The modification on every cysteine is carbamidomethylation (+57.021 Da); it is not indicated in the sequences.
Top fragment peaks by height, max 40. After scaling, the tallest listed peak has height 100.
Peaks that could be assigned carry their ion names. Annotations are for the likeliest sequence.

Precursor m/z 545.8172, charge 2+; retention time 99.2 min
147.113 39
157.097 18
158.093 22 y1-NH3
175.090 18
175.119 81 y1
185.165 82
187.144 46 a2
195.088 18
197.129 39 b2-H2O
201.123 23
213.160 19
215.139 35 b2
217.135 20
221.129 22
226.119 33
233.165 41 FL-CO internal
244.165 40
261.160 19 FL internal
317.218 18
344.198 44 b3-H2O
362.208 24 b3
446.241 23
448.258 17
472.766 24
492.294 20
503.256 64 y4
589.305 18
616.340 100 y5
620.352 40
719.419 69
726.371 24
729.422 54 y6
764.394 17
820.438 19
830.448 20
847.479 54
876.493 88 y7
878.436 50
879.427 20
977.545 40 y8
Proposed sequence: ITFLIAQER, near certain, 99%
Modified residues: none | Formula: C50H83N13O14 | Explained intensity: 48% | Bond coverage: 6 of 8 | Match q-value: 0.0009 | Order taken from the database: A6-E8
Probable second peptide in the scan: FPQVQAFVR, 2+, precursor 546.31. Ions: y4 492.294, y5 620.352, y6 719.419, y7 847.479

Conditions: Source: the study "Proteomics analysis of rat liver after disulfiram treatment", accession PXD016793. Source species: Rattus norvegicus. Experimental condition: strain: Sprague-Dawley; material: liver; treatment: disulfiram; dose: 100 mg/kg body weight; medium: standard diet; time: 12 weeks. Peptides were generated by digestion with trypsin. These are HCD spectra acquired on Q Exactive.